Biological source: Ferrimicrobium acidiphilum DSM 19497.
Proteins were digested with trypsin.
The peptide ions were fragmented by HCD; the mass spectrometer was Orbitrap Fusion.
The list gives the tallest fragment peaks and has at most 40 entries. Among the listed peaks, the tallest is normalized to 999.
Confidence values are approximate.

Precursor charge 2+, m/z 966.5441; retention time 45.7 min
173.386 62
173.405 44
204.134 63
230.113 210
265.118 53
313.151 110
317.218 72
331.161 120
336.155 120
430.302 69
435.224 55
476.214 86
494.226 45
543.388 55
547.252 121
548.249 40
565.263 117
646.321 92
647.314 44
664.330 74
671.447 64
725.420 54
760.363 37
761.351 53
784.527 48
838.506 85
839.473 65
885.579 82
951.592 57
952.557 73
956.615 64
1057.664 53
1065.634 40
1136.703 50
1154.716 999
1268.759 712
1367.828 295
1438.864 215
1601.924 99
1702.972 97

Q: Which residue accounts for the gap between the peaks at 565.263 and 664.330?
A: They sit 99.067 apart, and that matches valine (V) (residue mass 99.068).

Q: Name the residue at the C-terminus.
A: Lysine, written K.

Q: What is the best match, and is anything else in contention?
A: TQTYAVNPTATLQLLLGK [0.99]

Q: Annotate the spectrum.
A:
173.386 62 ?
173.405 44 ?
204.134 63 y2
230.113 210 b2
265.118 53 int(TY)
313.151 110 b3-H2O
317.218 72 y3
331.161 120 b3
336.155 120 int(TYA)
430.302 69 y4
435.224 55 int(TYAV)
476.214 86 b4-H2O
494.226 45 b4
543.388 55 y5
547.252 121 b5-H2O
548.249 40 ?
565.263 117 b5
646.321 92 b6-H2O
647.314 44 ?
664.330 74 b6
671.447 64 y6
725.420 54 ?
760.363 37 b7-H2O
761.351 53 b7-NH3
784.527 48 y7
838.506 85 ?
839.473 65 ?
885.579 82 y8
951.592 57 ?
952.557 73 ?
956.615 64 y9
1057.664 53 y10
1065.634 40 ?
1136.703 50 y11-H2O
1154.716 999 y11
1268.759 712 y12
1367.828 295 y13
1438.864 215 y14
1601.924 99 y15
1702.972 97 y16

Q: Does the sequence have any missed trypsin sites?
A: Zero missed sites.

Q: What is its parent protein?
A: Lipoprotein LprG (FEAC_11590, A0A0D8FUR9), residues 154 to 171.